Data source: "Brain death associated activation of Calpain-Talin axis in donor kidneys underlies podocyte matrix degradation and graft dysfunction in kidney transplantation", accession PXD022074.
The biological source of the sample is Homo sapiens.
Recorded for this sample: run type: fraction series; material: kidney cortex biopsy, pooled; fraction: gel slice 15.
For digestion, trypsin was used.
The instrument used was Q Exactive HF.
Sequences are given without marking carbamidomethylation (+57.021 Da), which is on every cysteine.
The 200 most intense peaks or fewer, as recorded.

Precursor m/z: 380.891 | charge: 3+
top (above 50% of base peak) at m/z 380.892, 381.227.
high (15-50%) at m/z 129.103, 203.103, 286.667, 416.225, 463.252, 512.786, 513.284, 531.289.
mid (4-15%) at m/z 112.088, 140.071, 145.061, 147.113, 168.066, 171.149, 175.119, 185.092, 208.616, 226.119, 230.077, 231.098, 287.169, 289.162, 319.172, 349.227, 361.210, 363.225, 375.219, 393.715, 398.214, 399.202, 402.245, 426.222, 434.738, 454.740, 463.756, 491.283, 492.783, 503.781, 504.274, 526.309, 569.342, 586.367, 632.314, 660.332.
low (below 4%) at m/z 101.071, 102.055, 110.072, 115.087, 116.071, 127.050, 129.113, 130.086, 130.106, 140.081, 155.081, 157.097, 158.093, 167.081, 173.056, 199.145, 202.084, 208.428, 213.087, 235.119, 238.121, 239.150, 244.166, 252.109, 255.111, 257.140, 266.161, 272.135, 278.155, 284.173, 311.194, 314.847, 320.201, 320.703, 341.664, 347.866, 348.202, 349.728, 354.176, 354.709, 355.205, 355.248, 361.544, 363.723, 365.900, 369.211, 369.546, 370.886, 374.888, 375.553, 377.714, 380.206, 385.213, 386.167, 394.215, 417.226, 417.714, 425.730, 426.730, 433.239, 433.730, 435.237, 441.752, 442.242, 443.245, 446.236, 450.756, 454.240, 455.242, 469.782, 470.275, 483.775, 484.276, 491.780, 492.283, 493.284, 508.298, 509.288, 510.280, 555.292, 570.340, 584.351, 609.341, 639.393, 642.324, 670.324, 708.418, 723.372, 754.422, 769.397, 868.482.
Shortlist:
#1 VVRVDRPGSR	0.99
PTMs: none
Theoretical neutral mass: 1139.6523 Da
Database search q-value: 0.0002
Organism: Homo sapiens
Fragment annotation: 112.09: Imm-R-17 | 129.11: Imm-R | 158.09: y_1-17 | 171.15: a_2 | 175.12: y_1 | 199.15: b_2 | 208.62: y_4^2 | 278.16: y_5-17^2 | 286.67: y_5^2 | 287.17: y_5^2 isotope | 314.85: y_8^3 | 319.17: y_3 | 354.71: b_6-17^2 | 355.25: b_3 | 363.23: b_6^2 | 374.89: precursor-18^3 | 375.22: precursor-17^3 | 375.55: precursor-17^3 isotope | 380.89: precursor^3 | 381.23: precursor^3 isotope | 393.72: y_7^2 | 394.22: y_7^2 isotope | 398.21: y_4-18 | 399.20: y_4-17 | 416.23: y_4 | 417.23: y_4 isotope | 463.25: y_8-17^2 | 463.76: y_8-17^2 isotope | 470.28: internal VRVD | 483.78: b_9^2 | 484.28: b_9^2 isotope | 512.79: y_9-17^2 | 513.28: y_9-17^2 isotope | 569.34: b_5 | 570.34: b_5 isotope | 670.32: y_6-17 | 708.42: b_6-17 | 769.40: y_7-17